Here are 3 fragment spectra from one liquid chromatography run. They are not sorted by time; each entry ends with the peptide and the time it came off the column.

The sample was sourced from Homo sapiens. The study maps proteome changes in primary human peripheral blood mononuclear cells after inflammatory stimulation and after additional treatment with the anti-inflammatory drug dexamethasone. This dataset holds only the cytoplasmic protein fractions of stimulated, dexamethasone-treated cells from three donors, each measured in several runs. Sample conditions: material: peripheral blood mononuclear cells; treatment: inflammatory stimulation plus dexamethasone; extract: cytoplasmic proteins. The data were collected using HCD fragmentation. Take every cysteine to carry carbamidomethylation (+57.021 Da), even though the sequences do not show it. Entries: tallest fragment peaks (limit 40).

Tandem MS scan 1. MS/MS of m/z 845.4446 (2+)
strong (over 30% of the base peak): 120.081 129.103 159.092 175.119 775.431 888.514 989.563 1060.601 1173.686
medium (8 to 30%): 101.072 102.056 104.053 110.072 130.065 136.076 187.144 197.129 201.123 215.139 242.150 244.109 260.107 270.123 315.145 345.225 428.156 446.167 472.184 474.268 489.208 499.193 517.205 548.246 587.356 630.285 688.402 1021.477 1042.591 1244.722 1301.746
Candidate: SDWGALATISTLEAVR - 99%
Fragment assignments: {"y1": 175.119, "y3": 345.225, "y4": 474.268, "y5": 587.356, "y6": 688.402, "y7": 775.431, "y8": 888.514, "y9": 989.563, "y10": 1060.601, "y11": 1173.686, "y12": 1244.722, "y13": 1301.746, "b4": 446.167, "b5": 517.205, "b6": 630.285, "y10-H2O": 1042.591, "b4-H2O": 428.156, "b5-H2O": 499.193, "a5": 489.208, "internal TI-CO": 187.144, "internal TI-H2O": 197.129, "internal IS": 201.123, "internal TI": 215.139, "internal GAL": 242.150, "internal WG": 244.109, "internal WGA": 315.145, "immonium E": 102.056, "immonium W": 159.092}
Retention time: 205.9 min

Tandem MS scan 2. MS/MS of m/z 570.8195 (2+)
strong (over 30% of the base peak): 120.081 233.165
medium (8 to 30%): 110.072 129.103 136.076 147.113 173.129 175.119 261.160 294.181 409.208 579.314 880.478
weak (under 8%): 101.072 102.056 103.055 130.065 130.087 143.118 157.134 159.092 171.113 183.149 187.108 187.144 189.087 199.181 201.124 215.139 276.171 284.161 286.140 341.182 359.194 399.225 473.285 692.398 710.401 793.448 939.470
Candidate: FISTIGIDFK - 99%
Fragment assignments: {"y1": 147.113, "y2": 294.181, "y3": 409.208, "y5": 579.314, "y6": 692.398, "y7": 793.448, "y8": 880.478, "b2": 261.160, "y1-H2O": 129.103, "y1-NH3": 130.087, "y2-H2O": 276.171, "a2": 233.165, "internal IG-CO": 143.118, "internal IG": 171.113, "internal IS-CO": 173.129, "internal TI-CO": 187.144, "internal ST": 189.087, "internal IS": 201.124, "internal TI": 215.139, "internal GID": 286.140, "internal STIG": 359.194, "internal IGID": 399.225, "immonium F": 120.081}
Retention time: 138.5 min

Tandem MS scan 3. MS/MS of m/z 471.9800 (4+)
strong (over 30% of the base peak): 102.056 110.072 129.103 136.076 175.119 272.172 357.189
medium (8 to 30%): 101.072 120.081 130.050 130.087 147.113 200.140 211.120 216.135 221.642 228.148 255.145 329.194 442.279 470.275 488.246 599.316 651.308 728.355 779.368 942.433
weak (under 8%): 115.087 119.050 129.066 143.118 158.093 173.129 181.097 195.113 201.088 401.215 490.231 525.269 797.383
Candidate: ARELEESKYQYSEPR - 90%
Fragment assignments: {"y1": 175.119, "y2": 272.172, "y3": 401.215, "y4": 488.246, "y5": 651.308, "y6": 779.368, "y7": 942.433, "b2": 228.148, "b3": 357.189, "b4": 470.275, "b5": 599.316, "b6": 728.355, "y1-NH3": 158.093, "y2-NH3": 255.145, "b2-NH3": 211.120, "b7-H2O": 797.383, "a3": 329.194, "a4": 442.279, "internal SK": 216.135, "immonium Q": 101.072, "immonium E": 102.056, "immonium Y": 136.076}
Retention time: 7.7 min